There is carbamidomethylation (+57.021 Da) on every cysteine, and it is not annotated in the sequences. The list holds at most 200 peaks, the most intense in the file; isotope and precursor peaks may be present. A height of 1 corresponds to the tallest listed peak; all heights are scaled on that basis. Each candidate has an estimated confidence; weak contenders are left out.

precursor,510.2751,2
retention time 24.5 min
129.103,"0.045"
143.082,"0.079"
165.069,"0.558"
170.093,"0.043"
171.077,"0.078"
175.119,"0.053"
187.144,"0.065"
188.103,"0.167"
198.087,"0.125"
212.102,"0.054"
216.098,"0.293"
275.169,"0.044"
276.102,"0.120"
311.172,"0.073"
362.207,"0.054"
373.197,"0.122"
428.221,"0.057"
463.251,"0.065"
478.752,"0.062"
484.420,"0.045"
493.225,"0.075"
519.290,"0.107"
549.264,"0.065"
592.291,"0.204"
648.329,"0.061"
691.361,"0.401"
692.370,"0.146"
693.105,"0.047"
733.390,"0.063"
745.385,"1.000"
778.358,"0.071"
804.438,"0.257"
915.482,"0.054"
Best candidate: NTIVETSQK, probability 0.99
Mods: none
Formula: C42H74N12O17
Calculated monoisotopic mass: 1018.5295 Da
Error: +6.0 ppm
Cleavages seen: 6 of 8
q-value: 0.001
Measured neutral mass: 1018.536 Da
Order taken from the database: N1-T2, Q8-K9
Interpreted peaks:
y2+	275.169
y3+	362.207
y4+	463.251
y5+	592.291
y6+	691.361
y7+	804.438
b2+	216.098
b7+	745.385
y1-H2O+	129.103
b2-H2O+	198.087
b3-H2O+	311.172
a2+	188.103
y6+ isotope	692.370

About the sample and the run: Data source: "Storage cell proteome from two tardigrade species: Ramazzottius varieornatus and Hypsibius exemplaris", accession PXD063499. Species listed for the study: Ramazzottius varieornatus and Hypsibius exemplaris. Sample details: material: storage cells; treatment: starved 48 h. Enzymatic digestion was performed using trypsin. MS/MS on Orbitrap Exploris 480, fragmentation by HCD.